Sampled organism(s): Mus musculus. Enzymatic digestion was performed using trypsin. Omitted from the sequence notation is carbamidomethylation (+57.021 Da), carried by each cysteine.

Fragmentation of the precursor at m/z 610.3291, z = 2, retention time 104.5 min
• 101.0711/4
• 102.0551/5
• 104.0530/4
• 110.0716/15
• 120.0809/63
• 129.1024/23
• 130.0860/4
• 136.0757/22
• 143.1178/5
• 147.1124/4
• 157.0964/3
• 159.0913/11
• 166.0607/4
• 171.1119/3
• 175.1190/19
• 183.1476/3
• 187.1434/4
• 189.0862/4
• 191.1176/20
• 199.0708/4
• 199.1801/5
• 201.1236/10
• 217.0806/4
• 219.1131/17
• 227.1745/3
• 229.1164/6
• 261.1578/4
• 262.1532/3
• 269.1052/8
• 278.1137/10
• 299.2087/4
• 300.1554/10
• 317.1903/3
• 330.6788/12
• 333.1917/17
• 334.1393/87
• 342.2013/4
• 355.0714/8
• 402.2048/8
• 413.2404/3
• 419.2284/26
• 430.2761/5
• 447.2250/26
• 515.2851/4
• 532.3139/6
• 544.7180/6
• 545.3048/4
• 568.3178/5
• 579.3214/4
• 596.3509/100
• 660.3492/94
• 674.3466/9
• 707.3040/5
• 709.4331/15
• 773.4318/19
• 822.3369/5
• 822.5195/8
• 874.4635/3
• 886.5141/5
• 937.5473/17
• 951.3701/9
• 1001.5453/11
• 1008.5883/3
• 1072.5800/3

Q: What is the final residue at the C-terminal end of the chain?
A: Arginine, R.

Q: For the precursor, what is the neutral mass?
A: 1218.644 Da, which is the difference m/z − 1.00728 multiplied by 2.

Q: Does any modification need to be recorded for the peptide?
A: Yes, this peptide carries oxidation on M7.

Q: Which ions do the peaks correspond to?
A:
- 104.0530: imm. M
- 120.0809: imm. F
- 143.1178: int GL-28
- 171.1119: int GL
- 175.1190: y1
- 191.1176: a2
- 199.1801: int LI-28
- 201.1236: int DL-28
- 219.1131: b2
- 227.1745: int LI
- 229.1164: int DL
- 300.1554: int ADL
- 330.6788: y6^2+
- 334.1393: b3
- 342.2013: int DLI
- 413.2404: int ADLI
- 419.2284: a4
- 447.2250: b4
- 596.3509: y6-64
- 660.3492: y6
- 709.4331: y7-64
- 773.4318: y7
- 822.5195: y8-64
- 886.5141: y8
- 937.5473: y9-64
- 1001.5453: y9
- 1008.5883: y10-64
- 1072.5800: y10

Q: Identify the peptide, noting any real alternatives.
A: FADLIPM[Oxidation]GLAR
P(correct): 99%

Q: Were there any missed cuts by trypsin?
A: No missed sites.

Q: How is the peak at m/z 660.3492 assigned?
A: Assignment for m/z 660.3492: y6, i.e. the last 6 residues (PMGLAR), charge 1+.